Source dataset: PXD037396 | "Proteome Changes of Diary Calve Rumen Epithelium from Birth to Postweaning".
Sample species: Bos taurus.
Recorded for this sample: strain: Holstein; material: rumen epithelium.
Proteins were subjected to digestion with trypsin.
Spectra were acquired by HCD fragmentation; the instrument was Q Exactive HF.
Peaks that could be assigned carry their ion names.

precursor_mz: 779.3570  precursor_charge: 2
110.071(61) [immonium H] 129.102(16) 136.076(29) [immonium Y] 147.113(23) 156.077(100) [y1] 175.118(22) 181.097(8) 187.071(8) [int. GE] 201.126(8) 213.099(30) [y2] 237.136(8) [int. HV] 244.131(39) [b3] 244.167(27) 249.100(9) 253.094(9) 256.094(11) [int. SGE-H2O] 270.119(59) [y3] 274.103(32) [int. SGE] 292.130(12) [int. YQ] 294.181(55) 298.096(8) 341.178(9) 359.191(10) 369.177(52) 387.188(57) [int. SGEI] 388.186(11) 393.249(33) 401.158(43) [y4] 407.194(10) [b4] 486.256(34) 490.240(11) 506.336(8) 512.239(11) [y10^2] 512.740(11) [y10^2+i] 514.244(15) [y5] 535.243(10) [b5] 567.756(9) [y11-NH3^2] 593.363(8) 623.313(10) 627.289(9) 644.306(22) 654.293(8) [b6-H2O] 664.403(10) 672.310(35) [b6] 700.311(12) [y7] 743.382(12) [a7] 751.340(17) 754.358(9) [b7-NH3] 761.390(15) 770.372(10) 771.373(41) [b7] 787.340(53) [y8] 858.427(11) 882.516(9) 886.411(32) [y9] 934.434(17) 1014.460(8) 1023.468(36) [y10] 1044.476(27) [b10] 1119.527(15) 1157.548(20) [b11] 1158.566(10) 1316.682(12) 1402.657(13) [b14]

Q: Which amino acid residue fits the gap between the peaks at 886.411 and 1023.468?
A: The peaks are 137.057 apart, matching histidine (H) with residue mass 137.059.

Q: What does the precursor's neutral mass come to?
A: In daltons, 1556.699, from (m/z − 1.00728) × 2.

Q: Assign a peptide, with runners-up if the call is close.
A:
1. SGVYQHVSGEIMGGH: 99%

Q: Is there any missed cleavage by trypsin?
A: No, none.

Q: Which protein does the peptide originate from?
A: Cathepsin B (CTSB, P07688), residues 264 to 278.

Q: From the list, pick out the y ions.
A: y1, y2, y3, y4, y5, y7, y8, y9 and y10.